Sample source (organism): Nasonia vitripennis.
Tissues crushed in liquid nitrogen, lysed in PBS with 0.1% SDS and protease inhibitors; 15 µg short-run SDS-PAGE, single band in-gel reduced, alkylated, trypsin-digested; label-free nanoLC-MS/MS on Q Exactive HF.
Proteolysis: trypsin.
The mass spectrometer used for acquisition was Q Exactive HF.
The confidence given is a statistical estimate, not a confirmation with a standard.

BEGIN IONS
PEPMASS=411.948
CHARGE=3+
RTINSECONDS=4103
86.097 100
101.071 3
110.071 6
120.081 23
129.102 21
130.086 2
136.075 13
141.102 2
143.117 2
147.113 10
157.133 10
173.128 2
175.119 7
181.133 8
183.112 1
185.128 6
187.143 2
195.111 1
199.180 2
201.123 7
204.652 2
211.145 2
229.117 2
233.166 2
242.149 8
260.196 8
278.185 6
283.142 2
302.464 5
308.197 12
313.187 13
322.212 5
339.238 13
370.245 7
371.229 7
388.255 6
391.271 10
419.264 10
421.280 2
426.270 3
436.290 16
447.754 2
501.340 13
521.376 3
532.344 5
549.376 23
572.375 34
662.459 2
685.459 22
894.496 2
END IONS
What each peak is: 86.097 is L/I immonium, 101.071 is Q immonium, 129.102 is y1-H2O, 130.086 is y1-NH3, 147.113 is y1, 157.133 is internal LA-CO, 185.128 is internal LA, 195.111 is internal PP, 211.145 is internal LP, 242.149 is internal IQ, 260.196 is y2, 308.197 is internal LPP, 313.187 is internal AIQ, 322.212 is b3-NH3, 339.238 is b3, 370.245 is y3-H2O, 371.229 is y3-NH3, 388.255 is y3, 419.264 is b4-NH3, 421.280 is internal LPPI, 426.270 is internal LAIQ, 436.290 is b4, 501.340 is y4, 521.376 is a5, 532.344 is b5-NH3, 549.376 is b5, 572.375 is y5, 662.459 is b6, 685.459 is y6
Hits:
#1 KLPPILAIQLK [99%]
Elemental formula: C60H108N14O13
Monoisotopic mass: 1232.8220 Da
Cleavages seen: 8 of 10
Residues the ladder does not order: K1-P3